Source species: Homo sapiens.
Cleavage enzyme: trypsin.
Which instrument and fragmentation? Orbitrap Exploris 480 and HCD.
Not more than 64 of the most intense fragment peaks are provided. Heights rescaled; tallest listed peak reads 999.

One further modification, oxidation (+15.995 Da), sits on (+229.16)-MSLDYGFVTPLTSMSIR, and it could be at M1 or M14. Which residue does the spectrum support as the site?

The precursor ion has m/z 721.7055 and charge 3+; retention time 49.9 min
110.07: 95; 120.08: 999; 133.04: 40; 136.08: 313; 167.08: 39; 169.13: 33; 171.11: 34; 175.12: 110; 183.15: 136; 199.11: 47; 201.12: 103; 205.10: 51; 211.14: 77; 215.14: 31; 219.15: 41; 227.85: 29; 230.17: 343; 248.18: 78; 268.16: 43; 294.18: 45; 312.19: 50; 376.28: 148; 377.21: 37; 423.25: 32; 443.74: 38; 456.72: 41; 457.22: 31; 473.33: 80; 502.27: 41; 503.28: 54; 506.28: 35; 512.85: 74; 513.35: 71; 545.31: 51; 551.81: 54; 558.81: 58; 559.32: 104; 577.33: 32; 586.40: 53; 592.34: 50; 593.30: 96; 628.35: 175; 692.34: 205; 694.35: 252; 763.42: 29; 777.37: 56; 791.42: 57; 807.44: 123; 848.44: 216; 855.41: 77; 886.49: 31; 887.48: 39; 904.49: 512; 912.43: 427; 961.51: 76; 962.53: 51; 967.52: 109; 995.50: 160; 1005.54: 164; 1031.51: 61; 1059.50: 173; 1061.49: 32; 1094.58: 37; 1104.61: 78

A modification at M1 accounts for y6 at 694.35, y8 at 904.49 and b6 at 912.43, whereas one at M14 does not. Site assignment: M1 ((+229.16)-M(+15.99)SLDYGFVTPLTSMSIR).

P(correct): 0.99
Matched peaks: immonium F = 120.08, y8 = 904.49, b6 = 912.43, whole tag = 230.17, immonium Y = 136.08, y6 = 694.35, b6-CH4SO = 848.44, b4 = 692.34, b4-CH4SO = 628.35, b7 = 1059.50, y9 = 1005.54, b7-CH4SO = 995.50, int(PL-CO) = 183.15, y7 = 807.44, y1 = 175.12, b3-H2O = 559.32, int(SL) = 201.12, y5 = 593.30, y10 = 1104.61, int(PL) = 211.14, b5 = 855.41, a7 = 1031.51, b5-CH4SO = 791.42, y9++ = 503.28, int(GF) = 205.10, int(TPL) = 312.19, int(TP) = 199.11, int(TPL-H2O) = 294.18, y8-H2O++ = 443.74, b1 = 377.21, y4 = 506.28, int(TP-CO) = 171.11, b3 = 577.33, int(LT) = 215.14, y8-H2O = 886.49